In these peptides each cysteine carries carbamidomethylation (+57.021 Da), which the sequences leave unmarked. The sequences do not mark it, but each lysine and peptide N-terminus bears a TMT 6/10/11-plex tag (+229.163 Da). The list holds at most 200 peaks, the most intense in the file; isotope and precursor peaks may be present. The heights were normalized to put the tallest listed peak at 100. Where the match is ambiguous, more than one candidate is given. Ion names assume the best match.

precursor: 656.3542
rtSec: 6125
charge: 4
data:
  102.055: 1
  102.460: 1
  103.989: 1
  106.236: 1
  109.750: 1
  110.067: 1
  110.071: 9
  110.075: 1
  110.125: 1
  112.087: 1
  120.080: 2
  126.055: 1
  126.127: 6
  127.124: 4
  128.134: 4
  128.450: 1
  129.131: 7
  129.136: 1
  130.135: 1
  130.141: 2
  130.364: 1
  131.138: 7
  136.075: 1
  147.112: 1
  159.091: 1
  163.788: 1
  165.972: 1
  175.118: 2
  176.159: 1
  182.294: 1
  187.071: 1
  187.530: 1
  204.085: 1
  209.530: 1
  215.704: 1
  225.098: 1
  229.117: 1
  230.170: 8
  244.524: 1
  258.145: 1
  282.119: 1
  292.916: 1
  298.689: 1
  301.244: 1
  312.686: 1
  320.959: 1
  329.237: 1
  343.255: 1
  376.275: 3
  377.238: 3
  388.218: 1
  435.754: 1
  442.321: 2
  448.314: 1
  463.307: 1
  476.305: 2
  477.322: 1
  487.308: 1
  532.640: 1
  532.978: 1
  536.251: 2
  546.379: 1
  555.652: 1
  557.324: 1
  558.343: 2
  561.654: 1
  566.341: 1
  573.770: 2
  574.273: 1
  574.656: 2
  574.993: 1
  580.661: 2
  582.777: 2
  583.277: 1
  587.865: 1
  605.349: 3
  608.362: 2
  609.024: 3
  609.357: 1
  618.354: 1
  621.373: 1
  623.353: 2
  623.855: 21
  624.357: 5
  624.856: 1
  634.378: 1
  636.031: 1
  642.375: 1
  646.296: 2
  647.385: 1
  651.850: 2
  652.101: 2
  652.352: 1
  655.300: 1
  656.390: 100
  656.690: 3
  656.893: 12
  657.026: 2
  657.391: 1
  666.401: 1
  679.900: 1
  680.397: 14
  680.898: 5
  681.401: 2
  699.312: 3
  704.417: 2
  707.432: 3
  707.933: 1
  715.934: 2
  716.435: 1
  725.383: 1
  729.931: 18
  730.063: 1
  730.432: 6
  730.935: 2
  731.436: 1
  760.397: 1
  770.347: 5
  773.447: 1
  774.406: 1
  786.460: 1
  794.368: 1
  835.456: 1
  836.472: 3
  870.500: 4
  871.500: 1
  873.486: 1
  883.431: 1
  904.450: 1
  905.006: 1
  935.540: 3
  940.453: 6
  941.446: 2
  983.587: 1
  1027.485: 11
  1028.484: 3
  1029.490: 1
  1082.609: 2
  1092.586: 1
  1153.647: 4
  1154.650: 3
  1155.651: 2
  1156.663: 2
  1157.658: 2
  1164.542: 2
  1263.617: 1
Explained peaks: 102.06: Imm-E, 110.07: Imm-H, 112.09: Imm-R-NH3, 126.13: reporter ion, 127.12: reporter ion, 128.13: reporter ion, 129.13: reporter ion, 129.14: reporter ion, 130.14: reporter ion, 130.14: reporter ion, 131.14: reporter ion, 136.08: Imm-Y, 175.12: y1, 225.10: internal-HS, 229.12: internal-DI, 230.17: intact tag, 258.15: internal-SGL, 282.12: internal-HSG, 343.26: b1, 487.31: b3, 532.64: b11³⁺, 532.98: b11³⁺ 13C, 536.25: y4, 558.34: b4, 561.65: b12³⁺, 566.34: b7²⁺, 573.77: y10-H2O²⁺, 574.27: y10-H2O²⁺ 13C, 580.66: b13³⁺, 582.78: y10²⁺, 583.28: y10²⁺ 13C, 618.35: b14³⁺, 623.86: b8²⁺, 624.36: b8²⁺ 13C, 624.86: b8²⁺ 13C2, 651.85: p-H2O⁴⁺, 652.10: p-NH3⁴⁺, 652.35: p-NH3⁴⁺ 13C, 680.40: b9²⁺, 680.90: b9²⁺ 13C, 681.40: b9²⁺ 13C2, 699.31: y5, 729.93: b10²⁺, 730.06: b17³⁺, 730.43: b10²⁺ 13C, 730.94: b10²⁺ 13C2, 731.44: b10²⁺ 13C3, 770.35: y6, 883.43: y7, 940.45: y8, 1027.49: y9, 1028.48: y9 13C, 1029.49: y9 13C2, 1164.54: y10, 1263.62: y11
Best match: ISGASEKDIVHSGLAYTMER
Confidence: almost certain
Calculated monoisotopic mass: 2621.3889 Da | Precursor error: -0.5 ppm | Bond coverage: 15 of 19 | From protein: Glutamate dehydrogenase 1, mitochondrial (GLUD1, A0ABI7WMV6) | Organism: Felis catus | Precursor neutral mass: 2621.388 Da | Residues the ladder does not order: S2-G3, S5-K7, M18-E19

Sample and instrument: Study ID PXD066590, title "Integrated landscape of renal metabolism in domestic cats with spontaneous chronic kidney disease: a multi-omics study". Sample source (organism): Felis catus. Sample details: material: kidney cortex. Proteins were digested with trypsin. Mass spectrometer used: Orbitrap Fusion Lumos.